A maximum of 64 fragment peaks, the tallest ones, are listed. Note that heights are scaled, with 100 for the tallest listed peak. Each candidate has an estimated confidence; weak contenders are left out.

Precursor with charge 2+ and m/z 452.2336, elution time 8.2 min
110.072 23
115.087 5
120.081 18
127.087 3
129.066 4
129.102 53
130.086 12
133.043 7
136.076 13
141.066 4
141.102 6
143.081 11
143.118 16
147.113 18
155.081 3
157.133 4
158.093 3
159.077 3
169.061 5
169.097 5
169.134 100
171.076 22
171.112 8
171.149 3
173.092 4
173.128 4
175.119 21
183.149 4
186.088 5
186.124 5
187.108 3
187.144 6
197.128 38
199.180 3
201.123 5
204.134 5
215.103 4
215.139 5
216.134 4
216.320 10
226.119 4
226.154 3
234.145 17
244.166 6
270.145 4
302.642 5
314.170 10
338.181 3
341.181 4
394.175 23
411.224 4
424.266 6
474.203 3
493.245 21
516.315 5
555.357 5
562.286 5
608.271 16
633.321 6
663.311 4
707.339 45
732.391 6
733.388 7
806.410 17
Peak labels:
mz,ion
169.134,a2
129.102,y1-H2O
707.339,y6
197.128,b2
394.175,y3
493.245,y4
147.113,y1
234.145,y2
806.410,y7
608.271,y5
130.086,y1-NH3
314.170,int. VVD
133.043,C(cam) immonium
215.103,int. VD
216.134,y2-H2O
411.224,b4
187.108,int. VD-CO
474.203,int. VDVC(cam)
Putative peptide: PVVDVC(cam)SK 0.99
Mods: carbamidomethylation on C6
Calculated monoisotopic mass: 902.4532 Da
Mass error: -0.6 ppm
Explained intensity: 56%
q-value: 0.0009
Organism: Brachypodium distachyon
Measured neutral mass: 902.453 Da
Termini: one end was not made by the enzyme

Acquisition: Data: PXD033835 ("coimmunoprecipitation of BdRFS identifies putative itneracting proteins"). Source organism: Brachypodium distachyon. Sample details: material: leaf; health: healthy; extract: co-immunoprecipitation eluate, in-gel trypsin digest. The proteins were cleaved with trypsin. Setup: Q Exactive HF, HCD.